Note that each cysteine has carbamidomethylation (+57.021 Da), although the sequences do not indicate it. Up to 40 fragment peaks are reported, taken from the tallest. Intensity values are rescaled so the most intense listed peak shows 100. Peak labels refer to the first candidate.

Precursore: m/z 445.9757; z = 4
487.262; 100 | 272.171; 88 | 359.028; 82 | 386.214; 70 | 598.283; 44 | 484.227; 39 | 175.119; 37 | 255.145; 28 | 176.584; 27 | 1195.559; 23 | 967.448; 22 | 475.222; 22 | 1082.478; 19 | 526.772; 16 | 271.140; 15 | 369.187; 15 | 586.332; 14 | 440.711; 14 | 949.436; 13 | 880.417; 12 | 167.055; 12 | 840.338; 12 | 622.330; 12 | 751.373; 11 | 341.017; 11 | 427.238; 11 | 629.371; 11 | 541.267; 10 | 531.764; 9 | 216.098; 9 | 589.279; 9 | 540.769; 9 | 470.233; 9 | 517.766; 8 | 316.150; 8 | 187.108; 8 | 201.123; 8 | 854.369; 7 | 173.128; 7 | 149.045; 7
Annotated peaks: 487.26 [y4], 272.17 [y2], 386.21 [y3], 598.28 [b9++], 484.23 [b7++], 175.12 [y1], 255.15 [y2-NH3], 1195.56 [b9], 967.45 [b7], 475.22 [b7-H2O++], 369.19 [y3-NH3], 586.33 [y5], 440.71 [b6++], 949.44 [b7-H2O], 880.42 [b6], 622.33 [b4], 751.37 [b5], 541.27 [b8++ 13C], 531.76 [b8-H2O++], 216.10 [int(TN)], 589.28 [b9-H2O++], 540.77 [b8++], 470.23 [y4-NH3], 316.15 [int(SLD)], 201.12 [int(SL)], 173.13 [int(SL-CO)]
Assignment: IK[GG]EHEESLDVTNPR
ID confidence: very strong, 99%
Modified residues: a diglycine remnant of ubiquitin on K2
Chemical formula: C74H121N23O28
Explained intensity: 72%
Bonds covered: 10 of 13
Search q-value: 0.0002
Observed mass: 1779.874 Da
Residues whose order the peaks leave open: I1-H4

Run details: Species of origin: Mus musculus. Protein cleavage by trypsin. MS/MS on Orbitrap Fusion, fragmentation by HCD.